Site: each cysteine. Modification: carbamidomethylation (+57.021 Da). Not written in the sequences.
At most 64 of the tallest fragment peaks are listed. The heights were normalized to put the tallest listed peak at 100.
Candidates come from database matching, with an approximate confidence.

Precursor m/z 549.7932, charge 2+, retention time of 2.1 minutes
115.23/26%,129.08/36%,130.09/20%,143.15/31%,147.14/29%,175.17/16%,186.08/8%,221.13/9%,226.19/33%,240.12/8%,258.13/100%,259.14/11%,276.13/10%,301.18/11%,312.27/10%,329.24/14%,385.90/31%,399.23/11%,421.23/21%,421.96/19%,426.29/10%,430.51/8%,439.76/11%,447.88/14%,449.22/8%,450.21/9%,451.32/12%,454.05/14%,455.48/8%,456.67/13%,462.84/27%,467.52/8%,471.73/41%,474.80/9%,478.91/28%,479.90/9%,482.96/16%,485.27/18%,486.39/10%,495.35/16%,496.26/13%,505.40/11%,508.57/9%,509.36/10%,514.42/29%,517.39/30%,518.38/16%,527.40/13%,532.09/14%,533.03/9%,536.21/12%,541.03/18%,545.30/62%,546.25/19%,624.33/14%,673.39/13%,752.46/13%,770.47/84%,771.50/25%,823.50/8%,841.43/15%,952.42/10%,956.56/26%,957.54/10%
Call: AADAPKPTAEK, 0.99
PTMs: none
Chemical formula: C47H79N13O17
Calculated mass: 1097.5717 Da
Precursor mass error: +0.1 ppm
Explained intensity: 55%
Cleavages seen: 9 of 10
From protein: Cell division protein FtsN (ftsN, P29131)
Residues: 232-242
Species: Escherichia coli
Neutral mass: 1097.572 Da
Order not shown by the fragments: P7-T8
Fragment assignments: y1-18 = 129.08; b2 = 143.15; y1 = 147.14; b3-18 = 240.12; b3 = 258.13; y2 = 276.13; a4 = 301.18; b4 or y3-18 = 329.24; y7(2+) = 385.90; y8(2+) = 421.23; b5 = 426.29; y9(2+) = 478.91; y10(2+) = 514.42; b6-18 = 536.21; precursor-18(2+) = 541.03; y5 = 545.30; y5 13C = 546.25; y6 = 673.39; b8 = 752.46; y7 = 770.47; y7 13C = 771.50; b9 = 823.50; y8 = 841.43; b10 = 952.42; y9 = 956.56; y9 13C = 957.54

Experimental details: Sample species: Escherichia coli. Recorded for this sample: material: cell pellet; medium: Mueller-Hinton II broth; time: overnight culture. The sample was digested using trypsin. Instrument: Orbitrap Fusion Lumos, HCD. Expect fragment mass errors of up to 0.5 m/z.